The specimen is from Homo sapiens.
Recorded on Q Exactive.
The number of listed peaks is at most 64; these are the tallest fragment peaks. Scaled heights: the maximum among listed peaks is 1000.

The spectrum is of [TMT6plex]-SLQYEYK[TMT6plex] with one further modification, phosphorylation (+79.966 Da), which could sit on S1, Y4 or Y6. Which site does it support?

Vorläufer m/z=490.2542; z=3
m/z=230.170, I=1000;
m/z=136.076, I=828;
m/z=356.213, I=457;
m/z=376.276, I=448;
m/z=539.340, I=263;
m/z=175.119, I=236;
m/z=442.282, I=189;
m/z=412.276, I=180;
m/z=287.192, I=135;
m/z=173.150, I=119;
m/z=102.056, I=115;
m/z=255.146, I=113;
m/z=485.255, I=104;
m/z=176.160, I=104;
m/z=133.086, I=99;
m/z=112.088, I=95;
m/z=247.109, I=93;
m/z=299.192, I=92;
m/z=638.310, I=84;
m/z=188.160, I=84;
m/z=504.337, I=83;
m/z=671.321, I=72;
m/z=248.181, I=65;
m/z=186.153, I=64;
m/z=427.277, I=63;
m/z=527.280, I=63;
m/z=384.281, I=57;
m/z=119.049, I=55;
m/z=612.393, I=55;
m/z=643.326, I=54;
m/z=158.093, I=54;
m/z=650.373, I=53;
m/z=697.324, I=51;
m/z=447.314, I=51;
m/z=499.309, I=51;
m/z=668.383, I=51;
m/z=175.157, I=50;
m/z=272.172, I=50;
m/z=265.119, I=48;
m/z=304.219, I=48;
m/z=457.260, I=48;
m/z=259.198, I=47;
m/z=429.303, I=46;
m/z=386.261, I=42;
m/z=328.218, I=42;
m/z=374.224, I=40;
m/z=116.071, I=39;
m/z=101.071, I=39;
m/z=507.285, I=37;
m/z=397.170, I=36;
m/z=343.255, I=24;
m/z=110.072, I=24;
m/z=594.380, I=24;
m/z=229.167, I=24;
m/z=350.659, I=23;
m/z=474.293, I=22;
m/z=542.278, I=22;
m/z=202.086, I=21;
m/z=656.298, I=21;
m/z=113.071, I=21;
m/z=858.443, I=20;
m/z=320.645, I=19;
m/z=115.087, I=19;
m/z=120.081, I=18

There is a fit between b1 at 397.170 and b3 at 638.310 and S1, and none between b1 at 397.170 and b3 at 638.310 and Y4. Fits S1, not Y6: y2 at 539.340, b3 at 638.310 and y3 at 668.383. So it is S1: [TMT6plex]-S[Phospho]LQYEYK[TMT6plex].

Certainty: secure, 99%
Annotation: 376.276 -> y1 | 539.340 -> y2 | 668.383 -> y3 | 397.170 -> b1 | 638.310 -> b3 | 650.373 -> y3-18 | 412.276 -> b2-98 | 101.071 -> Imm-Q | 102.056 -> Imm-E | 136.076 -> Imm-Y | 230.170 -> intact tag